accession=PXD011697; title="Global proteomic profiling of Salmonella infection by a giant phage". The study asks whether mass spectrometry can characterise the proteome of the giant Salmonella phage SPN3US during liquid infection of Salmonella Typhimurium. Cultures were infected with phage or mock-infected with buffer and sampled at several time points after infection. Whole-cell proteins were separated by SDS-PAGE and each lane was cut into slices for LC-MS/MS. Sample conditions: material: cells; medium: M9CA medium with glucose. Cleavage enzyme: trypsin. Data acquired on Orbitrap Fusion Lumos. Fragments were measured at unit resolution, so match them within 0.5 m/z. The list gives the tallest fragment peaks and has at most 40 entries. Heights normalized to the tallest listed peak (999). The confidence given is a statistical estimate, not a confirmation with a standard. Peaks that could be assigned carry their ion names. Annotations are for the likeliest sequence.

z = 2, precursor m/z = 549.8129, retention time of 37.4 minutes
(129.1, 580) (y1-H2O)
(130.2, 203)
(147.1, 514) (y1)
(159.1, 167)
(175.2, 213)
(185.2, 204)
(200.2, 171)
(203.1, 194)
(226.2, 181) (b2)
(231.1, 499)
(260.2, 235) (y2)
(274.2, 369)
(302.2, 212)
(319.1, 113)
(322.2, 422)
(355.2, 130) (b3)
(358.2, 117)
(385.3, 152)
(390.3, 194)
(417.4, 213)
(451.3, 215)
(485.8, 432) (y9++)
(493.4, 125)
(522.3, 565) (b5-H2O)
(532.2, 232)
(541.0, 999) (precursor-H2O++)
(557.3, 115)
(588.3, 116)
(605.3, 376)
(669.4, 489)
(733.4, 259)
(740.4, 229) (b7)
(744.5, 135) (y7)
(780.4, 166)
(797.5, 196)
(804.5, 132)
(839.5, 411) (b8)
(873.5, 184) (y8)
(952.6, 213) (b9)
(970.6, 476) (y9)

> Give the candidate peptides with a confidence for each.
KPEQGAEVLK 0.99

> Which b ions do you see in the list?
b2, b3, b7, b8 and b9.

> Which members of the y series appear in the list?
y1, y2, y7, y8 and y9.